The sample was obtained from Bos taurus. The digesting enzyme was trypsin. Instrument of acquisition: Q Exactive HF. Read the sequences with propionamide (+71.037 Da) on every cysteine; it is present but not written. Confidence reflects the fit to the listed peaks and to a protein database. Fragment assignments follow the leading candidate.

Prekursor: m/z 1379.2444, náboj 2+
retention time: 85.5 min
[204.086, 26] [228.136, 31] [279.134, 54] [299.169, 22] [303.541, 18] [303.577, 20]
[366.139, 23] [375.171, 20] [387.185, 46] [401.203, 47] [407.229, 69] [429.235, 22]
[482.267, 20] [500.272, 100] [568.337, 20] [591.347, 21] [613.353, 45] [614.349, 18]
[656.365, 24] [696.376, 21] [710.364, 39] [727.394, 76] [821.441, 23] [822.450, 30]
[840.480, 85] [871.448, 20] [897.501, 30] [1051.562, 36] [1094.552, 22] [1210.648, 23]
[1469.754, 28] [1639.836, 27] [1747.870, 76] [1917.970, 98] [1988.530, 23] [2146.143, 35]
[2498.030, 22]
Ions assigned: 279.134 is y2 +PY | 407.229 is y3 +K | 591.347 is y5 +AL | 821.441 is y7 +TE | 1051.562 is y9 +MV | 1747.870 is y17 | 1917.970 is y19 +GI | 401.203 is b4 | 500.272 is b5 +V | 613.353 is b6 +I | 727.394 is b7 +N | 840.480 is b8 +I | 897.501 is b9 +G | 482.267 is b5-H2O | 710.364 is b7-NH3 | 228.136 is internal IN | 429.235 is internal ITDV
Call: AITDVINIGIGGSDLGPLMVTEALKPY (0.90)
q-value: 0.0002; Protein match: Glucose-6-phosphate isomerase (GPI, Q3ZBD7); Species: Bos taurus; Precursor neutral mass: 2756.474 Da; Cleavage: one end was not made by the enzyme; Order taken from the database: A1-D4, G11-L18, M19-V20, T21-E22, A23-L24, P26-Y27